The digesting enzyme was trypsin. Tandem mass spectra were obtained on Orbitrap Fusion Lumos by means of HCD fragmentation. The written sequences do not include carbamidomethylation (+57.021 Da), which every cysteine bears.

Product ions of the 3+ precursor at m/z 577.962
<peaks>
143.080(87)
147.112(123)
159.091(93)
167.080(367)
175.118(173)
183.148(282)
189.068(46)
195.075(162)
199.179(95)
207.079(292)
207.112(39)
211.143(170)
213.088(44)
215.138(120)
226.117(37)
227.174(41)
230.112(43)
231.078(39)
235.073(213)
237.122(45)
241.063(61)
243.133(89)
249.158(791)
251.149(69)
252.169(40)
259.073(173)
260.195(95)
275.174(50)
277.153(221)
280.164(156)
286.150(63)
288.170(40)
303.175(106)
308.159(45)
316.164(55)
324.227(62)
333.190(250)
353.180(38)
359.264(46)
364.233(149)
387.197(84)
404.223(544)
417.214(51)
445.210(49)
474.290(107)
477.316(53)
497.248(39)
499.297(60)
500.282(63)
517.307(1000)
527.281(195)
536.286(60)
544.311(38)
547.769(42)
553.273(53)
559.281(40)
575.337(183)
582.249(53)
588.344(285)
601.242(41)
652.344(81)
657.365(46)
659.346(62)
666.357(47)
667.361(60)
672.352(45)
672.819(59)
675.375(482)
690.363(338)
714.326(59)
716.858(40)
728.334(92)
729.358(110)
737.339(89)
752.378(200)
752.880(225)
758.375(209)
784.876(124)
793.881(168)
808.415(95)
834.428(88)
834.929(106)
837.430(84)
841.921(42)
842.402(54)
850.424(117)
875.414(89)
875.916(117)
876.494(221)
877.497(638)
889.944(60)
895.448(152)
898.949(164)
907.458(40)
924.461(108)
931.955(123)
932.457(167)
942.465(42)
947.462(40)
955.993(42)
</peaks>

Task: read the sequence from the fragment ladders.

Precursor (3+) at m/z 577.962: neutral mass 1730.864 Da.

With water plus a proton (19.018) as the starting point, the y ladder from the C-terminus reads:
y1 147.112: +128.094 = K
y2 260.195: +113.083 = L/I
y3 359.264: +99.069 = V
y4 474.290: +115.026 = D
y5 575.337: +101.047 = T
y6 690.363: +115.026 = D
y7 837.430: +147.067 = F
y8 924.461: +87.031 = S
Interval from the last y ion to the full peptide (MH+): 807.41 = residues left unassigned

b series, N-terminal residue first, counted from a proton (1.007):
b2 227.174: +226.167 = perhaps L/I + L/I
b3 364.233: +137.059 = H
b4 477.316: +113.083 = L/I
b(n) 808.415: +331.099 = residues left unassigned
b(n) 895.448: +87.033 = S

Partial sequence: [226.167]HL[331.099]SFDTDVLK. Each L may be isoleucine.

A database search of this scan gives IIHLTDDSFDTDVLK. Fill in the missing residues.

226.167 = II (calculated 226.168)
331.099 = TDD (calculated 331.102)
Peptide mass: 1730.873 Da (calculated).

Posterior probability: 99%
Fragment annotation: y1 = 147.112, a2 = 199.179, b2 = 227.174, y2 = 260.195, y5^2 = 288.170, y3 = 359.264, b3 = 364.233, y4 = 474.290, b4 = 477.316, y5 = 575.337, y6-H2O = 672.352, b6-H2O = 675.375, y6 = 690.363, b7 = 808.415, y7 = 837.430, b8 = 895.448, y8 = 924.461